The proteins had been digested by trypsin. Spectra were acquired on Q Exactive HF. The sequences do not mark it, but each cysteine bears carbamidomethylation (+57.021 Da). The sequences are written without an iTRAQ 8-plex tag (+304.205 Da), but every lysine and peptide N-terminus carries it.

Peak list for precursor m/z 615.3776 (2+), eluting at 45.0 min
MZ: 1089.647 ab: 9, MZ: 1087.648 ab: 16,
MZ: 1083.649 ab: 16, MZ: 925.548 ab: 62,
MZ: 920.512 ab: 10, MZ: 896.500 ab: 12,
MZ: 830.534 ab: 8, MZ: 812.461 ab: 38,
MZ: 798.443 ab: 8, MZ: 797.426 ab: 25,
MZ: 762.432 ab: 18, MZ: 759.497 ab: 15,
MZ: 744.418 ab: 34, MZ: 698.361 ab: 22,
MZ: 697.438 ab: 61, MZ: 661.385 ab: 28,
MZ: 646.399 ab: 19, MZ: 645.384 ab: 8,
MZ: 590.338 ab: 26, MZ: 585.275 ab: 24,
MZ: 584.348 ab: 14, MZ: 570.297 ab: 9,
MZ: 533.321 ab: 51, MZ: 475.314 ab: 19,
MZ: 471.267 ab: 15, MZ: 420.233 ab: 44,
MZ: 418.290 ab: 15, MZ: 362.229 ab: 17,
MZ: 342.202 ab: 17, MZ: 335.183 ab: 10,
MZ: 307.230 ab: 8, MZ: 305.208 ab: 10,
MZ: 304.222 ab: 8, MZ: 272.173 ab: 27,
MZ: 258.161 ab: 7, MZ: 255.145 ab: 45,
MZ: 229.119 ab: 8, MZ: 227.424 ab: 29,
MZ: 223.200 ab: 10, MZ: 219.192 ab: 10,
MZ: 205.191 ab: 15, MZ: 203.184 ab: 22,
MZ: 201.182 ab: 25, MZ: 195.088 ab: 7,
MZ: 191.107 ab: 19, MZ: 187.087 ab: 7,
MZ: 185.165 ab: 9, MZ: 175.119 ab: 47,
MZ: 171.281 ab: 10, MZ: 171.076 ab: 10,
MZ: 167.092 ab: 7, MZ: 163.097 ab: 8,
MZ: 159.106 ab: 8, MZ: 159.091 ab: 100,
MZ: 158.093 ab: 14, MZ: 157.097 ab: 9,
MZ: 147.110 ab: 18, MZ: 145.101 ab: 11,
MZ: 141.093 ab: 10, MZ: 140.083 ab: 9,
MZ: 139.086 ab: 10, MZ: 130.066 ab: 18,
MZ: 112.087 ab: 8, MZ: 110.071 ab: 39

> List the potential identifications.
IDLLAQPR
Conf.: 99%

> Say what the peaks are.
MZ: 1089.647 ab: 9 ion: unassigned, MZ: 1087.648 ab: 16 ion: unassigned,
MZ: 1083.649 ab: 16 ion: unassigned, MZ: 925.548 ab: 62 ion: unassigned,
MZ: 920.512 ab: 10 ion: unassigned, MZ: 896.500 ab: 12 ion: unassigned,
MZ: 830.534 ab: 8 ion: b5, MZ: 812.461 ab: 38 ion: y7,
MZ: 798.443 ab: 8 ion: unassigned, MZ: 797.426 ab: 25 ion: unassigned,
MZ: 762.432 ab: 18 ion: unassigned, MZ: 759.497 ab: 15 ion: b4,
MZ: 744.418 ab: 34 ion: unassigned, MZ: 698.361 ab: 22 ion: unassigned,
MZ: 697.438 ab: 61 ion: y6, MZ: 661.385 ab: 28 ion: unassigned,
MZ: 646.399 ab: 19 ion: b3, MZ: 645.384 ab: 8 ion: unassigned,
MZ: 590.338 ab: 26 ion: unassigned, MZ: 585.275 ab: 24 ion: unassigned,
MZ: 584.348 ab: 14 ion: y5, MZ: 570.297 ab: 9 ion: unassigned,
MZ: 533.321 ab: 51 ion: b2, MZ: 475.314 ab: 19 ion: unassigned,
MZ: 471.267 ab: 15 ion: y4, MZ: 420.233 ab: 44 ion: unassigned,
MZ: 418.290 ab: 15 ion: b1, MZ: 362.229 ab: 17 ion: unassigned,
MZ: 342.202 ab: 17 ion: internal-DLL, MZ: 335.183 ab: 10 ion: unassigned,
MZ: 307.230 ab: 8 ion: unassigned, MZ: 305.208 ab: 10 ion: unassigned,
MZ: 304.222 ab: 8 ion: unassigned, MZ: 272.173 ab: 27 ion: y2,
MZ: 258.161 ab: 7 ion: unassigned, MZ: 255.145 ab: 45 ion: y2-NH3,
MZ: 229.119 ab: 8 ion: unassigned, MZ: 227.424 ab: 29 ion: unassigned,
MZ: 223.200 ab: 10 ion: unassigned, MZ: 219.192 ab: 10 ion: unassigned,
MZ: 205.191 ab: 15 ion: unassigned, MZ: 203.184 ab: 22 ion: unassigned,
MZ: 201.182 ab: 25 ion: unassigned, MZ: 195.088 ab: 7 ion: unassigned,
MZ: 191.107 ab: 19 ion: unassigned, MZ: 187.087 ab: 7 ion: unassigned,
MZ: 185.165 ab: 9 ion: unassigned, MZ: 175.119 ab: 47 ion: y1,
MZ: 171.281 ab: 10 ion: unassigned, MZ: 171.076 ab: 10 ion: unassigned,
MZ: 167.092 ab: 7 ion: unassigned, MZ: 163.097 ab: 8 ion: unassigned,
MZ: 159.106 ab: 8 ion: unassigned, MZ: 159.091 ab: 100 ion: unassigned,
MZ: 158.093 ab: 14 ion: y1-NH3, MZ: 157.097 ab: 9 ion: unassigned,
MZ: 147.110 ab: 18 ion: unassigned, MZ: 145.101 ab: 11 ion: unassigned,
MZ: 141.093 ab: 10 ion: unassigned, MZ: 140.083 ab: 9 ion: unassigned,
MZ: 139.086 ab: 10 ion: unassigned, MZ: 130.066 ab: 18 ion: unassigned,
MZ: 112.087 ab: 8 ion: immonium R-NH3, MZ: 110.071 ab: 39 ion: unassigned
Probable second peptide in the scan: DLGATWVVLGHSER/3 at m/z 615.34, with y5 at 585.275 | b4 at 661.385 | y6 at 698.361 | b5 at 762.432 | y7 at 797.426 | y8 at 896.500